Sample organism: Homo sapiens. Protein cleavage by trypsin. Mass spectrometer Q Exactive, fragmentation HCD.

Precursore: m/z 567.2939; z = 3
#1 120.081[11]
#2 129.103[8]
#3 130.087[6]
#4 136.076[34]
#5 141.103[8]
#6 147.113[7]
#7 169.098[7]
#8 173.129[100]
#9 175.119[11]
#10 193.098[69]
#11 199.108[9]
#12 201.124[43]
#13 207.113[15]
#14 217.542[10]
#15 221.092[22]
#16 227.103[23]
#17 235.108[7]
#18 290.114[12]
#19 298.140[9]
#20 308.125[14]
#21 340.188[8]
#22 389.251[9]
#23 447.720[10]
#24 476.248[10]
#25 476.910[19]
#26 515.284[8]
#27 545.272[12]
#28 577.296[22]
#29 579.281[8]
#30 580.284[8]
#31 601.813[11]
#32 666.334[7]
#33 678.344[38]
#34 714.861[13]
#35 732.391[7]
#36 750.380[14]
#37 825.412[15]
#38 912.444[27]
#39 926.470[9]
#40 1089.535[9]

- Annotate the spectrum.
  129.103 y1-18, 130.087 y1-17, 136.076 imm(Y), 141.103 int(AP-28), 147.113 y1, 169.098 int(AP), 173.129 a2, 193.098 int(YG-28), 199.108 int(PE-28), 201.124 b2, 221.092 int(YG), 227.103 int(PE), 298.140 int(APE), 340.188 int(PEI), 389.251 y2, 476.910 y11(3+), 545.272 y8(2+), 601.813 y9(2+), 666.334 y10(2+), 714.861 y11(2+), 732.391 y5, 750.380 y12(2+), 926.470 y7, 1089.535 y8

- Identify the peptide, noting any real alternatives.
  SIAPEIYGHEDVK[+114.0429]K, probability 0.99